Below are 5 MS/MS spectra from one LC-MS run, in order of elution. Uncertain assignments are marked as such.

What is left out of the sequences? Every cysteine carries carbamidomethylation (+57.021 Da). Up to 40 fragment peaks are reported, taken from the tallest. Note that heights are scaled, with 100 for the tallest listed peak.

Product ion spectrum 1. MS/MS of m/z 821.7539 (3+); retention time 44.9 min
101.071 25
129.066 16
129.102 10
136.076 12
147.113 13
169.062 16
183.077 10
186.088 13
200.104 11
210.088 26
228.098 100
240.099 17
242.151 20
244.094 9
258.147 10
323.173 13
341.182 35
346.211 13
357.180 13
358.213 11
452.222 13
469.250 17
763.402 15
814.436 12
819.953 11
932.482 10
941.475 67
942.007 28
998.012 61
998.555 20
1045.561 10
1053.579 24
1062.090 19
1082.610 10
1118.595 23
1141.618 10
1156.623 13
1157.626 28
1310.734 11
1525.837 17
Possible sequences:
1) (+42.01)-ANLQIDQINTDLNLERSHAQK, probability 0.90
Peaks accounted for:
* 101.071 = Q immonium
* 129.102 = y1-H2O
* 147.113 = y1
* 200.104 = a2
* 210.088 = b2-H2O
* 228.098 = b2
* 242.151 = internal LQ
* 244.094 = internal DQ
* 258.147 = y2-NH3
* 323.173 = b3-H2O
* 341.182 = b3
* 346.211 = y3
* 357.180 = internal QID
* 452.222 = b4-NH3
* 469.250 = b4
* 763.402 = y13(2+)
* 932.482 = y16-H2O(2+)
* 941.475 = y16(2+)
* 998.012 = y17(2+)
* 1118.595 = y19(2+)

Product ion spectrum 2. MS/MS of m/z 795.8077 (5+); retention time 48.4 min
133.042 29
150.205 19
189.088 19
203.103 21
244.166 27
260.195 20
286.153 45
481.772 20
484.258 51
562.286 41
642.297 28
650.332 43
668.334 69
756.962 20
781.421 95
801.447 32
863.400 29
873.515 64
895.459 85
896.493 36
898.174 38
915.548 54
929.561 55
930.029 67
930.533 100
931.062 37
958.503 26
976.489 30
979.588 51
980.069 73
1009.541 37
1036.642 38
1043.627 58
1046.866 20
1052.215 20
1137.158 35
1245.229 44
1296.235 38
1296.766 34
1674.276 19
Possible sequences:
1) ERPTPSLNNNCTTSEDSLVLYNRVAVQGDVVRELK via the M+1 peak, probability 0.80
Peaks accounted for:
* 133.042 = C(cam) immonium
* 260.195 = y2
* 286.153 = b2
* 484.258 = b4
* 562.286 = b10(2+)
* 642.297 = b11(2+)
* 650.332 = b6-H2O
* 668.334 = b6
* 781.421 = b7
* 801.447 = y21(3+)
* 895.459 = b8
* 930.029 = y16(2+)
* 930.533 = y16(2+) isotope

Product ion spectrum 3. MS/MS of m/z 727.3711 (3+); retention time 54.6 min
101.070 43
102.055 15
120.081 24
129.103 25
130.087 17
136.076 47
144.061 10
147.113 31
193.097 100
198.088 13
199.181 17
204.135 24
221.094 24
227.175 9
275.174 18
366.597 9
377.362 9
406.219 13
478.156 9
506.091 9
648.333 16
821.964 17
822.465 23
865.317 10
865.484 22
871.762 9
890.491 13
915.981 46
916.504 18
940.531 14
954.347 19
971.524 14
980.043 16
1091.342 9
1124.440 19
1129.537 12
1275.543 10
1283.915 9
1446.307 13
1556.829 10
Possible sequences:
1) GYQTSPDLRLTWLQNMAGK via the M+1 peak, probability 0.90
Peaks accounted for:
* 101.070 = Q immonium
* 129.103 = y1-H2O
* 130.087 = y1-NH3
* 136.076 = Y immonium
* 147.113 = y1
* 193.097 = a2
* 204.135 = y2
* 221.094 = b2
* 275.174 = y3
* 406.219 = y4
* 915.981 = y16(2+)

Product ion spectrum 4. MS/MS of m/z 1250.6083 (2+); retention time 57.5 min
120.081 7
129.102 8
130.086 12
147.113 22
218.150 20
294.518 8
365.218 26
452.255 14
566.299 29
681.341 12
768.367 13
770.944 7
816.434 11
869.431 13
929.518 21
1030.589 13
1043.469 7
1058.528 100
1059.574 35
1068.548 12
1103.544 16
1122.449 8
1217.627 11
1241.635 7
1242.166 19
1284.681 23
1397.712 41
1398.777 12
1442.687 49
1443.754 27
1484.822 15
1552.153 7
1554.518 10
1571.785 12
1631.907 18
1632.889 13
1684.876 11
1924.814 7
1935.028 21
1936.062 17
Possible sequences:
1) SFYRYVLEPEISFTSDNSFAK, probability 0.90
Peaks accounted for:
* 120.081 = F immonium
* 129.102 = y1-H2O
* 130.086 = y1-NH3
* 147.113 = y1
* 218.150 = y2
* 365.218 = y3
* 452.255 = y4
* 566.299 = y5
* 768.367 = y7
* 1058.528 = b8
* 1397.712 = b11
* 1442.687 = y13

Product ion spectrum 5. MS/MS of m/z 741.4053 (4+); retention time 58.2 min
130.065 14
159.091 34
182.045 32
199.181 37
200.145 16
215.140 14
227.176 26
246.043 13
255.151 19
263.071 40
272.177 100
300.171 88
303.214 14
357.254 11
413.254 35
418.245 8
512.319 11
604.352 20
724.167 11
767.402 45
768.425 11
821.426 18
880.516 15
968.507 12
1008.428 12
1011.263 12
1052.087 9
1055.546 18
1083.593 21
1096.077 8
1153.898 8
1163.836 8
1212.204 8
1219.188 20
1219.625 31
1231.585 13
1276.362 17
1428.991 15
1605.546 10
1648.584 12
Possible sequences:
1) WLLLTGISAQQNRVVGAM(+15.99)QLYSVDRK, probability 0.60
Peaks accounted for:
* 159.091 = W immonium
* 272.177 = a2
* 300.171 = b2
* 303.214 = y2
* 413.254 = b3
* 418.245 = y3
* 604.352 = y5
* 767.402 = y6

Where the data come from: Species: Homo sapiens. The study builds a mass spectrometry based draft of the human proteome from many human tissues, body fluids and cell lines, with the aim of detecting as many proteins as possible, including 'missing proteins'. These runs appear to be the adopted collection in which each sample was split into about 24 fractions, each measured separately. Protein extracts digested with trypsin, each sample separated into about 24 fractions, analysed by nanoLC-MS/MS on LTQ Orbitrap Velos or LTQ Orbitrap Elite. Enzyme: trypsin. How were the ions fragmented? By HCD.